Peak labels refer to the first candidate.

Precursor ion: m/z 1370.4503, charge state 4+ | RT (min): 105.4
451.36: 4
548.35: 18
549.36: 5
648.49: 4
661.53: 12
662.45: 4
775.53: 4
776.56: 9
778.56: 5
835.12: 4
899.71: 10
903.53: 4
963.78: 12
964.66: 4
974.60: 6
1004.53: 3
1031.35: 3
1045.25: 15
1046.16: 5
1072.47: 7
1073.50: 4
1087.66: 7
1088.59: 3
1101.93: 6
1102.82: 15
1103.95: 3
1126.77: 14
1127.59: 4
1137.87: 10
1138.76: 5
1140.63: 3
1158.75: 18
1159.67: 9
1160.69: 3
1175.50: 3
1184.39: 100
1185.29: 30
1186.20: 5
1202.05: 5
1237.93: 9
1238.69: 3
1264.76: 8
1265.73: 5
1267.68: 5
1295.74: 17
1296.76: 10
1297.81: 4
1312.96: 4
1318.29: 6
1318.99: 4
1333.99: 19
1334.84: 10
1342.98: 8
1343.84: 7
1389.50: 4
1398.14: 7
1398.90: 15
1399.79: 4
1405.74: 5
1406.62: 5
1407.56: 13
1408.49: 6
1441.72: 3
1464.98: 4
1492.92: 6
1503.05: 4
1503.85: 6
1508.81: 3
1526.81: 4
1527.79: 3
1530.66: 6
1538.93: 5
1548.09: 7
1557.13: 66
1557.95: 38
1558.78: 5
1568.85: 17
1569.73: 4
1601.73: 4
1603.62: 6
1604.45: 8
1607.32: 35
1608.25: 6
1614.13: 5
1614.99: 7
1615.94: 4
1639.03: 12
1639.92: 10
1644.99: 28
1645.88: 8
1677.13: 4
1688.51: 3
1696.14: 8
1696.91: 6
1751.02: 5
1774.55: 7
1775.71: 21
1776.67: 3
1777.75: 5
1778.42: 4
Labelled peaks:
451.36  y1
548.35  y2
549.36  y2+i
661.53  y3
662.45  y3+i
775.53  b4
776.56  y4
899.71  b13(2+)
903.53  b5
963.78  b14(2+)
974.60  b6
1004.53  y6
1045.25  b15(2+)
1087.66  b7
1088.59  b7+i
1126.77  b16(2+)
1137.87  y14(2+)
1158.75  b8
1159.67  b8+i
1184.39  b17(2+)
1237.93  y16(2+)
1264.76  y8
1265.73  y8+i
1295.74  b9
1296.76  b9+i
1333.99  b20(2+)
1342.98  y18(2+)
1407.56  y19(2+)
1526.81  y10
1527.79  y10+i
1557.13  y22(2+)
1568.85  b35(3+) or y35(3+)
1639.03  b26(2+)
1696.14  y24(2+)
Rank 1: [TMTpro]-IEVEQALAHPYLEQYYDPSDEPIAEAPFK[TMTpro]FDMELDDLPK[TMTpro]
How sure: very high
Runners-up: none
Molecular formula: C233[13C]21H380N48[15N]6O77S; Error: -0.1 ppm; Share of listed intensity explained: 49%; Organism: Homo sapiens; Observed mass: 5477.772 Da; Residues whose order the peaks leave open: I1-E4, P10-E13, P18-D20, P22-I23, A24-E25, P27-K29, F30-D31, M32-E33, L34-D35

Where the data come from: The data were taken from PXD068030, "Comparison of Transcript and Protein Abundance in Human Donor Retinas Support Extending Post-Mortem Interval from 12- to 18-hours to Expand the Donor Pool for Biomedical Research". Sample species: Homo sapiens. Conditions of this sample: material: retina (macular punch inferior to fovea); mixed in multiplex: post-mortem interval 12 h and 18 h, 7 donors; fraction: high pH fraction 27% acetonitrile. Digestion enzyme: trypsin. MS2 spectra: CID, acquired on Orbitrap Eclipse. The fragment scans are low resolution (about ±0.5 m/z).